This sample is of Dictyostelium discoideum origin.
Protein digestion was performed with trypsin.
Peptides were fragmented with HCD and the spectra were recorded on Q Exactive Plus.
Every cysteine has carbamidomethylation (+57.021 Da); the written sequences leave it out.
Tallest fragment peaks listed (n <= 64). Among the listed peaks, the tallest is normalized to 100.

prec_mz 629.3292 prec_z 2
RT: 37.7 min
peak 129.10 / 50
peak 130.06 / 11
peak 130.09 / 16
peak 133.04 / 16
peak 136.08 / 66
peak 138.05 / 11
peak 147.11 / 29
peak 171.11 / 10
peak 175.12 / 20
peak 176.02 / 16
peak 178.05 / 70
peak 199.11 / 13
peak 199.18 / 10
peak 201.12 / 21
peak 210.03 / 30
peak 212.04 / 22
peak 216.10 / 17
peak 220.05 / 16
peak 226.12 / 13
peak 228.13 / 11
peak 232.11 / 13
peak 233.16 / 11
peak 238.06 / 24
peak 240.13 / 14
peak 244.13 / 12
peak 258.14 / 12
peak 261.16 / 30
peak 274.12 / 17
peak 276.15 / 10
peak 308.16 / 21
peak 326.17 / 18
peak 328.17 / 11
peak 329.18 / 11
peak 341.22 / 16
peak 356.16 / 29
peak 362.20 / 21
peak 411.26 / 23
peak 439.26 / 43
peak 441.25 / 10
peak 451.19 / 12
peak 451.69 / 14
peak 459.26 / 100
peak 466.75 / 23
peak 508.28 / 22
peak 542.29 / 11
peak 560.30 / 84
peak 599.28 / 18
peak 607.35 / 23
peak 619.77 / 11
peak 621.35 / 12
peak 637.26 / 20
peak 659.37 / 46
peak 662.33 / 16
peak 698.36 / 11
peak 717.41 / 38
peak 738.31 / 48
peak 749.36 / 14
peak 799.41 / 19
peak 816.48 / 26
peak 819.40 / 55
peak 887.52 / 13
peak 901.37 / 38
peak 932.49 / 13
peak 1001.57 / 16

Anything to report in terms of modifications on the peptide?
Yes, modified as follows: cyclisation to pyroglutamate on the N-terminus.

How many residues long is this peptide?
A total of 11 residues.

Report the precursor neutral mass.
Using (m/z − 1.00728) × 2, the mass is 1256.644 Da.

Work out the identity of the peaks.
147.11 y1, 261.16 y2, 362.20 y3, 459.26 y4, 560.30 y5, 659.37 y6, 819.40 y7, 932.49 y8, 466.75 y8(2+), 326.17 b3, 439.26 b4, 599.28 b5, 698.36 b6, 799.41 b7, 129.10 y1-H2O, 130.09 y1-NH3, 244.13 y2-NH3, 441.25 y4-H2O, 542.29 y5-H2O, 308.16 b3-H2O, 411.26 a4, 133.04 imm(C(cam))

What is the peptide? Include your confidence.
[-17.0265]-QTILCVTPTNK (99%)

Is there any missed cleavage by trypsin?
The peptide contains none.

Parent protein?
Uncharacterized protein (DDB_G0279045, Q54XC5), residues 287 to 297.

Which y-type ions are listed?
y1, y2, y3, y4, y5, y6, y7 and y8.